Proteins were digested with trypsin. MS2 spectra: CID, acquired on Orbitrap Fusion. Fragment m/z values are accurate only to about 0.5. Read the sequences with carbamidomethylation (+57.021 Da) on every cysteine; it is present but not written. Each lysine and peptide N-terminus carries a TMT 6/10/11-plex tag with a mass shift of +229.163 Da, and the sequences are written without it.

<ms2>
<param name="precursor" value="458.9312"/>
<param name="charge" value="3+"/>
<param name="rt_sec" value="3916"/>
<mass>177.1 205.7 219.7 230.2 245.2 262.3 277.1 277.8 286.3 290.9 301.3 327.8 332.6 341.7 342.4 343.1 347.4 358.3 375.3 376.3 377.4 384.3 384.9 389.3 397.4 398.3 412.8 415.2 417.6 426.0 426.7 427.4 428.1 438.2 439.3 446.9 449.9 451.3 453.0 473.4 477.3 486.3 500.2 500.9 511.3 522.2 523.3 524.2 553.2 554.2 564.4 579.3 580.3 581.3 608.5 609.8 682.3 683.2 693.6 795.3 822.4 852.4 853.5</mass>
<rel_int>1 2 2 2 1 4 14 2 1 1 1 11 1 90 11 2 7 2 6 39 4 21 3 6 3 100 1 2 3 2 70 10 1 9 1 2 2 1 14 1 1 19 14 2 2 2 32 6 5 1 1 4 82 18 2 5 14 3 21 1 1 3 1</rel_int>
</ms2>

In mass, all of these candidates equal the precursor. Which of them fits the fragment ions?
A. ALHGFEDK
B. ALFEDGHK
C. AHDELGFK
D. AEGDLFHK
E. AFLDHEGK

Answer: C

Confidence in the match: 99%
Ions assigned: b5(2+) at 398.3; b4(2+) at 341.7; y3 at 580.3; b6(2+) at 426.7; y1 at 376.3; y2 at 523.3; y3 iso1 at 581.3; b7(2+) at 500.2; precursor-H2O(3+) at 453.0; b3(2+) at 277.1; b4 at 682.3; b2 at 438.2; y4(2+) at 347.4; b5-H2O(2+) at 389.3; y2 iso1 at 524.2; b3 at 553.2; y2(2+) at 262.3; y1 iso1 at 377.4; b6 at 852.4; b6-H2O(2+) at 417.6; b4 iso1 at 683.2; b2(2+) at 219.7; b3 iso1 at 554.2; b2 iso1 at 439.3; b6 iso1 at 853.5